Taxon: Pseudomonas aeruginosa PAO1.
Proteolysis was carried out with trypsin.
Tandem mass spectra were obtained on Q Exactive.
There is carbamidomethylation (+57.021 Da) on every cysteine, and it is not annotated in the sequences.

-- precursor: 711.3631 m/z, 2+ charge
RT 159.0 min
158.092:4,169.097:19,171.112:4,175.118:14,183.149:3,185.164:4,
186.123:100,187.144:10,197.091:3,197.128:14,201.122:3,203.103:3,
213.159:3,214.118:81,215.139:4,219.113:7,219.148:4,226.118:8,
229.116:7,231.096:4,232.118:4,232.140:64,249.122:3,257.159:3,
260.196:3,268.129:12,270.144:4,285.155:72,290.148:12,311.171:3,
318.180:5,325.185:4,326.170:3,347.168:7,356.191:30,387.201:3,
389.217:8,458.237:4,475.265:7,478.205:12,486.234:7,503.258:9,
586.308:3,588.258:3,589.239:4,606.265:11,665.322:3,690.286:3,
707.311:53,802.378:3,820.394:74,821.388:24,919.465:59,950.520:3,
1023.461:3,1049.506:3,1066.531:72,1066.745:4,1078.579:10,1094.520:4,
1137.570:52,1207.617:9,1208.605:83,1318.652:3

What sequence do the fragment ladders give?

For precursor m/z 711.3631 and charge 2+: neutral mass 1420.712 Da.

y series from the C-terminal end, starting value H2O + H+ (19.018):
y1 175.118: +156.100 = R
y2 232.140: +57.022 = G
y3 347.168: +115.028 = D
y4 478.205: +131.037 = M
y5 606.265: +128.060 = Q
y6 707.311: +101.046 = T
y7 820.394: +113.083 = L/I
y8 919.465: +99.071 = V
y9 1066.531: +147.066 = F
y10 1137.570: +71.039 = A
y11 1208.605: +71.035 = A
From the last y ion to the intact peptide (MH+): 213.11 = a gap, perhaps G + R, or N + V

Reading from the N-terminal end, the b series starts at a proton (1.007):
b2 214.118: +213.111 = a gap, perhaps G + R, or N + V
b3 285.155: +71.037 = A
b4 356.191: +71.036 = A
b5 503.258: +147.067 = F

So far the sequence reads <213.111>AAFVLTQMDGR, with masses in place of the unread parts. Leu and Ile weigh the same, so both are written L.

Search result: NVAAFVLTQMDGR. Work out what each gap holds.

213.111 = NV (calculated 213.111)
The whole peptide comes to 1420.713 Da, against 1420.712 measured.

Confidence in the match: 99%
Marked peaks: 158.092 -> y1-NH3; 171.112 -> internal-VA; 175.118 -> y1; 185.164 -> internal-VL-CO; 186.123 -> a2; 187.144 -> internal-LT-CO; 197.091 -> b2-NH3; 197.128 -> internal-LT-H2O; 213.159 -> internal-VL; 214.118 -> b2; 215.139 -> internal-LT; 219.113 -> internal-AF; 232.140 -> y2; 257.159 -> a3; 268.129 -> b3-NH3; 285.155 -> b3; 290.148 -> internal-AAF; 318.180 -> internal-AFV; 347.168 -> y3; 356.191 -> b4; 389.217 -> internal-VAAF; 475.265 -> a5; 478.205 -> y4; 486.234 -> b5-NH3; 503.258 -> b5; 588.258 -> y5-H2O; 589.239 -> y5-NH3; 606.265 -> y5; 690.286 -> y6-NH3; 707.311 -> y6; 802.378 -> y7-H2O; 820.394 -> y7; 919.465 -> y8; 1049.506 -> y9-NH3; 1066.531 -> y9; 1137.570 -> y10; 1208.605 -> y11